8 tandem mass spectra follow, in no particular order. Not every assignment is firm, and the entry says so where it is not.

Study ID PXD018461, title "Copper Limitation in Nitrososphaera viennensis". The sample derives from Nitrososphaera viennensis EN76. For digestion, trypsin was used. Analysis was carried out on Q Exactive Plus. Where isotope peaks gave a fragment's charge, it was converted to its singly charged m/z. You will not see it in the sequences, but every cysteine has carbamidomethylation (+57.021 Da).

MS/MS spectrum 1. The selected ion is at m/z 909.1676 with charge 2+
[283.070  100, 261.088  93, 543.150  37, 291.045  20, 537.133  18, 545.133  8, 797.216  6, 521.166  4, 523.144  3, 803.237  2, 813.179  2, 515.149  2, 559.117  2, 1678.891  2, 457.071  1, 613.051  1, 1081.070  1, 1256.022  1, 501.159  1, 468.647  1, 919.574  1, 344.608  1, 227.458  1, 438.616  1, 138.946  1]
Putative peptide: unknown

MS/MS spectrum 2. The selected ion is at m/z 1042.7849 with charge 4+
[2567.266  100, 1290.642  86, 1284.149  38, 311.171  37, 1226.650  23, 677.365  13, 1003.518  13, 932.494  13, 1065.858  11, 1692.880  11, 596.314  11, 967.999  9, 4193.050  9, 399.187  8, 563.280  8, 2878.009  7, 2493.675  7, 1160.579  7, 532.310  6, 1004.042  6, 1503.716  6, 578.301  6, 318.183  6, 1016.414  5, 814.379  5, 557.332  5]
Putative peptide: SIPNVWTIGSSFALQPTEAYAIEPFATTKDGMGVVREGK, about even, 60%; else another sequence or form, about even, 40%
Matched peaks: 311.17 internal PNV, 399.19 internal PTEA, 932.49 y9, 968.00 y18++, 1003.52 y19++, 1284.15 y24++, 1692.88 y16, 2567.27 y24

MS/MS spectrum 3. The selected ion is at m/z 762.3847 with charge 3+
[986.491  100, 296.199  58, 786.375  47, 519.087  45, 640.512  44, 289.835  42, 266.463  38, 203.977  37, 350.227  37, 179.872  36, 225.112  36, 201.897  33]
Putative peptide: VTLYESGHVVGGSTVTVEHEGK, about even, 50%; else another sequence or form, about even, 50%
Matched peaks: 296.20 b3-H2O, 986.49 b9

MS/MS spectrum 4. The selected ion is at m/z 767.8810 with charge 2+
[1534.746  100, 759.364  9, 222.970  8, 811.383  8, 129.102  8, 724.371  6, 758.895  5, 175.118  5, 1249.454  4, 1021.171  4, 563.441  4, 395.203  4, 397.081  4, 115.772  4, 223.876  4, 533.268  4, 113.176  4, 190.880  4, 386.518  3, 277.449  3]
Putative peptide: IPQNRDWWYTR, about even, 60%; else another sequence or form, about even, 40%
Matched peaks: 175.12 y1, 724.37 b6, 759.36 parent-NH3++, 811.38 y5, 1534.75 parent

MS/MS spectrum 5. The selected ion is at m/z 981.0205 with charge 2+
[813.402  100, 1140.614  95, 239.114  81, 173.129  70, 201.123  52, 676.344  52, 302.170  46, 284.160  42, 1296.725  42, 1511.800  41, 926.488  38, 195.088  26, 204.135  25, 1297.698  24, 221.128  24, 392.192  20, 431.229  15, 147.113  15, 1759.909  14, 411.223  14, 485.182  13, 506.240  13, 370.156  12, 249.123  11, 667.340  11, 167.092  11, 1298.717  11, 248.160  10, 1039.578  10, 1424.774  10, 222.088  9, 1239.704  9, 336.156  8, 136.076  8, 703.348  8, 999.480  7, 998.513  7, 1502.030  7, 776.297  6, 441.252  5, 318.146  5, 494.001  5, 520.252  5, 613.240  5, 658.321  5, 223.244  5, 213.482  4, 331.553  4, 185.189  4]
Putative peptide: no peptide assigned

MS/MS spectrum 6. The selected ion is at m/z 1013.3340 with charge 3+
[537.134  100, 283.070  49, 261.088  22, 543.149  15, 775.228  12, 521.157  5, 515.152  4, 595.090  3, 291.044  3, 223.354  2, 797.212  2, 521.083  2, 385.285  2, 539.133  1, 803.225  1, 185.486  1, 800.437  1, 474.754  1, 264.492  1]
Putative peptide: unassigned

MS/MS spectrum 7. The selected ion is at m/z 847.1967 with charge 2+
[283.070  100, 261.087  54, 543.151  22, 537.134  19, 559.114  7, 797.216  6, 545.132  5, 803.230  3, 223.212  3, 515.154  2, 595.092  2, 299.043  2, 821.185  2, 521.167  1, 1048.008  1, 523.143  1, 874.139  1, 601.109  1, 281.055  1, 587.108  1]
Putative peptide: none found

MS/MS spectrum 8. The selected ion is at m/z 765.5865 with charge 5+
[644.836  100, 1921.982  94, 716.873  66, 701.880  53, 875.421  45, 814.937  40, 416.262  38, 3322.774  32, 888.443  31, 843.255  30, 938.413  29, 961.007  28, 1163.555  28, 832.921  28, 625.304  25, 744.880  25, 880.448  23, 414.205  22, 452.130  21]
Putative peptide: GFGSDRGFGGPKPVETGKEYEVQISEISRQGDGIAR, about even, 60%; else another sequence or form, about even, 40%
Matched peaks: 416.26 y4, 644.84 y12++, 814.94 y15++, 938.41 b10, 961.01 y17++, 1163.56 b12